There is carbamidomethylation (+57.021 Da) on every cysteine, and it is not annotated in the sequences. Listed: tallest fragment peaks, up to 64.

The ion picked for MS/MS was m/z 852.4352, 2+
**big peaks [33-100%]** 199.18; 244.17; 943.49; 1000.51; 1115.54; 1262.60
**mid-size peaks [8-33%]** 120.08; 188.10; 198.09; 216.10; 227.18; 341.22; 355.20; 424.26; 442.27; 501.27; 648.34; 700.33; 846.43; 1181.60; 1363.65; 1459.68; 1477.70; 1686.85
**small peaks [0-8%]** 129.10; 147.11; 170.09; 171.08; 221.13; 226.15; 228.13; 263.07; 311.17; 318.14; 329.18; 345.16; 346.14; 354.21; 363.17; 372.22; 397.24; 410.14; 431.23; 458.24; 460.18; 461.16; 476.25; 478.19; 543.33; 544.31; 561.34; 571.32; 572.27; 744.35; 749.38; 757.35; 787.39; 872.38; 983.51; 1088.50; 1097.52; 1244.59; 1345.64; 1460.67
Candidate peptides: unknown

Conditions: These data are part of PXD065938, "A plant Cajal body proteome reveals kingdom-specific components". The specimen is from Nicotiana benthamiana. Sample details: material: leaf nuclear fractions and isolated Cajal bodies; extract: fluorescence-activated sorted nuclei and particles, crosslink reversed; method: label-free, Orbitrap Exploris 480, top20 HCD; pooled peak list. Enzymatic digestion was performed using trypsin. Peaks come from MaxQuant's processed lists, in which most multiply charged fragments are given as 1+.